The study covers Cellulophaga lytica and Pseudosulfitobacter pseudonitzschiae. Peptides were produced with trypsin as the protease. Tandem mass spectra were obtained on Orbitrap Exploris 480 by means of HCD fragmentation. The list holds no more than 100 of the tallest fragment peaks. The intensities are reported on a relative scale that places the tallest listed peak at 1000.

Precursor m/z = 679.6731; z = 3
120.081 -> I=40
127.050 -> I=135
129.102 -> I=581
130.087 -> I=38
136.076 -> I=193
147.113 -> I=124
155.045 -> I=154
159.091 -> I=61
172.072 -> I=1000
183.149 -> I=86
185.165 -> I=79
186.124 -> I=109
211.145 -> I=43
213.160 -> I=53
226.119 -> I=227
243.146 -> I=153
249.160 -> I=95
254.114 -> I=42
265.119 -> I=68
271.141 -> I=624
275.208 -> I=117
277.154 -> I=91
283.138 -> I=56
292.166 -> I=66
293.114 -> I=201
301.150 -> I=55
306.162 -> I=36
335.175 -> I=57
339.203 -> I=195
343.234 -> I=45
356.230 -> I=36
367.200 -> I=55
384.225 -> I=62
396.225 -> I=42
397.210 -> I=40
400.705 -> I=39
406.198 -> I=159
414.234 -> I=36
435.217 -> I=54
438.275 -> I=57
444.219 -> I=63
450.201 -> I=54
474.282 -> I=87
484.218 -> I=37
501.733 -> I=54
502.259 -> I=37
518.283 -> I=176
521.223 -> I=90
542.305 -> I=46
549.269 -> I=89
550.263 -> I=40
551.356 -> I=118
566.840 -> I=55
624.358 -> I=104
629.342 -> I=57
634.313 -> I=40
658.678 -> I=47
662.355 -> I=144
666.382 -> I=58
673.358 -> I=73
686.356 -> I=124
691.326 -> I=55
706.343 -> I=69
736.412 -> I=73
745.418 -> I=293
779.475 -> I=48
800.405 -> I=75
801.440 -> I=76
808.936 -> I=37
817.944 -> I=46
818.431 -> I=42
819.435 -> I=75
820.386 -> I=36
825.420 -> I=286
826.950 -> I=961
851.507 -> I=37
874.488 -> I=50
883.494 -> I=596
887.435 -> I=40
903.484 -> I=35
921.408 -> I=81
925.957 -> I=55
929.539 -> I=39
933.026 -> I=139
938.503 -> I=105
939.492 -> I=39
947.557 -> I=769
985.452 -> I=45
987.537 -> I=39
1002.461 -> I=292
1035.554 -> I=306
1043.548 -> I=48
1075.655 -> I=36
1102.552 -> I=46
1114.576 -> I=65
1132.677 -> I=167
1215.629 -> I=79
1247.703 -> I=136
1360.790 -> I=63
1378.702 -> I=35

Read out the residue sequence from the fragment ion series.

The precursor, m/z 679.6731 with charge state 3+, has neutral mass 2035.997 Da.

Stepping through the y ions from the C-terminus, beginning from water plus a proton (19.018):
y1 147.113: +128.095 = K
y3 335.175: +188.062 = a gap that may be G + M, or S + T (this step gives no order)
y4 450.201: +115.026 = D
y5 549.269: +99.068 = V
y6 662.355: +113.086 = L/I
y7 825.420: +163.065 = Y
y8 938.503: +113.083 = L/I
y9 1035.554: +97.051 = P
MH+ minus the last y ion: 1001.45 = a gap that this step does not resolve

With a proton (1.007) as the starting point, the b ladder from the N-terminus reads:
b(n) 542.305: +541.298 = a gap that this step does not resolve
b(n) 629.342: +87.037 = S
b(n) 686.356: +57.014 = G
b(n) 800.405: +114.049 = N
b(n) 887.435: +87.030 = S
b(n) 1002.461: +115.026 = D

Result: {541.298}SGNSDPLYLVD{188.062}K, incomplete where a mass is shown. L is written for L/I.

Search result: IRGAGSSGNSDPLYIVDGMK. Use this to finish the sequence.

541.298 = IRGAGS (calculated 541.297)
188.062 = GM (calculated 188.062)
Peptide mass: 2036.000 Da (calculated).

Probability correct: 99%
Explained peaks:
129.102 y1-H2O
130.087 y1-NH3
136.076 Y immonium
147.113 y1
335.175 y3
400.705 b9++
435.217 b10-H2O++
444.219 b10++
450.201 y4
501.733 b11++
518.283 y9++
542.305 b6
549.269 y5
550.263 b12++
629.342 b7
662.355 y6
686.356 b8
800.405 b9
820.386 y16++
825.420 y7
887.435 b10
938.503 y8
1002.461 b11
1035.554 y9
Apparently also in the isolation window: GNVLYELDGKPALDLYKK (3+), giving b2 172.072, b3 271.141, y2 275.208, b4 384.225, y4 551.356, y5 666.382, y8 947.557, y9 1075.655, y10 1132.677, y11 1247.703, y12 1360.790